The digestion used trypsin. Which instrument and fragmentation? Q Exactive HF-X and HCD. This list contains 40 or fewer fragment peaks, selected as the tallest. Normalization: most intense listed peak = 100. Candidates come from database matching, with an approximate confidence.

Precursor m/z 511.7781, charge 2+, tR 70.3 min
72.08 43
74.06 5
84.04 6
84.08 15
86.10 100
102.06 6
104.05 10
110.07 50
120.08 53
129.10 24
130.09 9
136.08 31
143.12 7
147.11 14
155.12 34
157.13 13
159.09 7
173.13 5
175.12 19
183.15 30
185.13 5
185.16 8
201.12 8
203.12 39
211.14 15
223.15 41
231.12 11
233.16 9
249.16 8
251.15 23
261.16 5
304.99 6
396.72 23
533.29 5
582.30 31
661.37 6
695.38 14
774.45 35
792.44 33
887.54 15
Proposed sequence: VMPLYFPR (confidence 0.95)
Elemental formula: C50H75N11O10S | Calculated mass: 1021.5419 Da | Error: -0.3 ppm | Explained intensity: 55% | Backbone bonds with an ion: 4 of 7 | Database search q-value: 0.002 | Precursor neutral mass: 1021.542 Da
Peaks accounted for:
175.12: y1
582.30: y4
695.38: y5
792.44: y6
396.72: y6^2+
231.12: b2
203.12: a2
183.15: int PL-CO
211.14: int PL
72.08: Imm-V
86.10: Imm-L/I
104.05: Imm-M
120.08: Imm-F
136.08: Imm-Y